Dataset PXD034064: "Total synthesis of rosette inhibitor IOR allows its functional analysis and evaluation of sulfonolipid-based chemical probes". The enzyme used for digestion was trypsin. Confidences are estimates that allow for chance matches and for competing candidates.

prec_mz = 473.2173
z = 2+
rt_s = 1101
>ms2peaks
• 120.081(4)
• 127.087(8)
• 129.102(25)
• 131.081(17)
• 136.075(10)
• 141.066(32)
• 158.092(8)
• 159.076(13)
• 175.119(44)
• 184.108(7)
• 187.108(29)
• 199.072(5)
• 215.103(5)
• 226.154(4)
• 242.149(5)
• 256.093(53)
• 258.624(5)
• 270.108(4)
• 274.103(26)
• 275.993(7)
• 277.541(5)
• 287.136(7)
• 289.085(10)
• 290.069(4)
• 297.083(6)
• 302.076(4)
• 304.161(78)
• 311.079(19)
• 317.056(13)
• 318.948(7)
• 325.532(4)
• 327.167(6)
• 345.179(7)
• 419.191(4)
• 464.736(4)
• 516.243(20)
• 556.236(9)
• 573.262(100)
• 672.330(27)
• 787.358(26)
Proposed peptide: GTDVGPDER
Conf.: near certain
Modifications: none
Elemental formula: C37H60N12O17
Mass error: +0.1 ppm
Explained intensity: 76%
Taxon: Salpingoeca rosetta
Observed mass: 944.420 Da
Peak identities: 175.119 [y1] | 304.161 [y2] | 419.191 [y3] | 516.243 [y4] | 258.624 [y4++] | 573.262 [y5] | 287.136 [y5++] | 672.330 [y6] | 787.358 [y7] | 159.076 [b2] | 274.103 [b3] | 158.092 [y1-NH3] | 556.236 [y5-NH3] | 141.066 [b2-H2O] | 256.093 [b3-H2O] | 131.081 [a2] | 187.108 [int(DV-CO)] | 215.103 [int(DV)] | 270.108 [int(GPD)]